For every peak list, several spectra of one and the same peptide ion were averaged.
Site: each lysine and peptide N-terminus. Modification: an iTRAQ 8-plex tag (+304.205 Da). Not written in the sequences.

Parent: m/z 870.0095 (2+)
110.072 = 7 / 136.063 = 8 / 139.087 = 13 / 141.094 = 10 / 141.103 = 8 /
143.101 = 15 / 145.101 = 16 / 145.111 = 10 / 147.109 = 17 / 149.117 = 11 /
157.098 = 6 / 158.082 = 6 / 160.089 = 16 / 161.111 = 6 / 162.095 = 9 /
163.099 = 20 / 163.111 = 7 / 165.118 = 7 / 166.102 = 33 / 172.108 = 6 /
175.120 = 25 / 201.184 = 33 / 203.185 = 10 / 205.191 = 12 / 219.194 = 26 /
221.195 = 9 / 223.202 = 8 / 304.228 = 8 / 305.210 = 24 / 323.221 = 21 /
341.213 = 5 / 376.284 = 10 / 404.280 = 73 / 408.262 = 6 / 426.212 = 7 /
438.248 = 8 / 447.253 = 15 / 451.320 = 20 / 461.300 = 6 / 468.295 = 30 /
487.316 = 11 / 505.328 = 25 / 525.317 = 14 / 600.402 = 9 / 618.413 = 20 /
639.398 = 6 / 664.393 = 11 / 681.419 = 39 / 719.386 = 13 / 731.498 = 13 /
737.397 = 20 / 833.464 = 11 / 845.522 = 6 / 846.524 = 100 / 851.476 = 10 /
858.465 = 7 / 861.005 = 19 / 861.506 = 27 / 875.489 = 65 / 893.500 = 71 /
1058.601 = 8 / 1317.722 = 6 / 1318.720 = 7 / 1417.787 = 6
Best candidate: VTIIDPN[Deamidated]GRPPVR, probability 0.99
Mods: deamidation on N7
Molecular formula: C70[13C]7H131N22[15N]O22
Backbone bonds with an ion: 8 of 12
Protein's organism: Escherichia coli
Fragment ions:
m/z 175.120: y1
m/z 468.295: y4
m/z 681.419: y6
m/z 341.213: y6²⁺
m/z 893.500: y8
m/z 447.253: y8²⁺
m/z 404.280: b1
m/z 505.328: b2
m/z 618.413: b3
m/z 731.498: b4
m/z 846.524: b5
m/z 1058.601: b7
m/z 664.393: y6-NH3
m/z 1317.722: y12-H2O
m/z 1318.720: y12-NH3
m/z 487.316: b2-H2O
m/z 600.402: b3-H2O
m/z 376.284: a1
m/z 861.005: parent-H2O²⁺
m/z 861.506: parent-NH3²⁺
m/z 426.212: int PN[Deamidated]GR
m/z 305.210: intact tag

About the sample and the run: The sample is from Escherichia coli. The method of fragmentation was HCD.